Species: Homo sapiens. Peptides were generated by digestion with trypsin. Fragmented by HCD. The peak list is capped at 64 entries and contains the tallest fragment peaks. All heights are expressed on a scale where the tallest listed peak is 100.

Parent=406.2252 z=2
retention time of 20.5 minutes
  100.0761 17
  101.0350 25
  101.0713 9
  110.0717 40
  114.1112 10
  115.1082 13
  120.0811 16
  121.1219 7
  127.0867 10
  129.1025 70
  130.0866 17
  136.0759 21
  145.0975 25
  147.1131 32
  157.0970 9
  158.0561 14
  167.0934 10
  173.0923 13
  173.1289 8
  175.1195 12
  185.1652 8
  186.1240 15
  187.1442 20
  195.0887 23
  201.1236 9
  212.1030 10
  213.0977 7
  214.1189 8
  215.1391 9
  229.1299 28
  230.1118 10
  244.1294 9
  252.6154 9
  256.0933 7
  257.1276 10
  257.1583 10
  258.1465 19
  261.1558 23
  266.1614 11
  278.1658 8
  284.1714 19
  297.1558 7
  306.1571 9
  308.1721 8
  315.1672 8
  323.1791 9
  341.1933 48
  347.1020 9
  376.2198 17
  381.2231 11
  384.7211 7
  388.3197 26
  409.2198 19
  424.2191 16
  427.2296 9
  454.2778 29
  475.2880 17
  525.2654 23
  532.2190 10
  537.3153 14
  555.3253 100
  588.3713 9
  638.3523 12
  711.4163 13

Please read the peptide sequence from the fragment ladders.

For precursor m/z 406.2252 and charge 2+: neutral mass 810.436 Da.

y-ion series, C-terminus onward, starting at 19.018 (water plus a proton):
y1 147.1131: +128.0953 = K
y2 284.1714: +137.0583 = H
y3 341.1933: +57.0219 = G
y4 454.2778: +113.0845 = L/I
y5 555.3253: +101.0475 = T
y? 711.4163: +156.0910 = a gap, perhaps R, or G + V
What remains between the final y ion and the whole peptide (MH+)? 100.03 = G with the terminal +43.01

b ions: N-terminus first, starting mass one proton (1.007):
b1 101.0350: +100.0277 = G with the terminal +43.01
b2 158.0561: +57.0211 = G
b3 257.1276: +99.0715 = V

The peptide in the match is [+43.0058]-GGVTLGHK, at 810.435 Da by calculation. The steps do not tell L from I, so the letters chosen there are not shown by the ladders.

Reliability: 99%
Explained peaks: {"101.0350": "b1", "110.0717": "imm. H", "129.1025": "y1-H2O", "130.0866": "y1-NH3", "147.1131": "y1", "158.0561": "b2", "229.1299": "a3", "257.1276": "b3", "258.1465": "int(GVT)", "266.1614": "y2-H2O", "278.1658": "y5²⁺", "284.1714": "y2", "308.1721": "int(LGH)", "341.1933": "y3", "409.2198": "int(TLGH)", "454.2778": "y4", "537.3153": "y5-H2O", "555.3253": "y5", "711.4163": "y7"}